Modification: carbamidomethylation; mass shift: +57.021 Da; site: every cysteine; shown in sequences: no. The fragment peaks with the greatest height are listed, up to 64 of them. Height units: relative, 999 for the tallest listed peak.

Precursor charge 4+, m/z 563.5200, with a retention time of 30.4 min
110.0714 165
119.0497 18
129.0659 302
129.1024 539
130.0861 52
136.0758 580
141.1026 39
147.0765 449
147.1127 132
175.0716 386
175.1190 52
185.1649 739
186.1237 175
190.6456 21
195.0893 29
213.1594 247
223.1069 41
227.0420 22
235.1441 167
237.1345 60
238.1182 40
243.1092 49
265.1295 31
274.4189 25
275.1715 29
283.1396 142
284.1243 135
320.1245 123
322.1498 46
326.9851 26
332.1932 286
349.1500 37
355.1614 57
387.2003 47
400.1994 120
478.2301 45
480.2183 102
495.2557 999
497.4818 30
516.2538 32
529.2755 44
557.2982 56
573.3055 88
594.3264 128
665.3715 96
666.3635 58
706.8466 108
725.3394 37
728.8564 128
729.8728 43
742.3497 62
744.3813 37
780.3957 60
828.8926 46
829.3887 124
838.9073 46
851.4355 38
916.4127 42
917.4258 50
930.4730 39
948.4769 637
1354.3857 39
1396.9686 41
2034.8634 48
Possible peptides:
- SSYVHGGLDSN[+0.9840]GKPADAVYGQK, probability 0.98
Elemental formula: C97H147N27O35
Theoretical neutral mass: 2250.0553 Da
Precursor mass error: -2.0 ppm
Matched intensity: 64%
Cleavages seen: 11 of 21
Source protein: Ras GTPase-activating protein-binding protein 1 (G3BP1, Q13283)
Residues: 38-59
Measured neutral mass: 2250.051 Da
Order not shown by the fragments: Y3-D9, S10-K13
Fragment ions: {"imm(H)": 110.0714, "y1-H2O": 129.1024, "y1-NH3": 130.0861, "imm(Y)": 136.0758, "a2": 147.0765, "y1": 147.1127, "b2": 175.0716, "internal-GK": 186.1237, "internal-HG": 195.0893, "internal-VH": 237.1345, "y2": 275.1715, "internal-PAD": 284.1243, "b3-H2O": 320.1245, "y3": 332.1932, "internal-YGQ": 349.1500, "internal-PADA": 355.1614, "internal-YVH": 400.1994, "y4-NH3": 478.2301, "y4": 495.2557, "y5": 594.3264, "y6": 665.3715, "y7": 780.3957, "b17²⁺": 829.3887, "y8": 851.4355, "b9": 916.4127, "y9-H2O": 930.4730, "y9": 948.4769}

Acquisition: The origin of the sample is Homo sapiens. These are HCD spectra.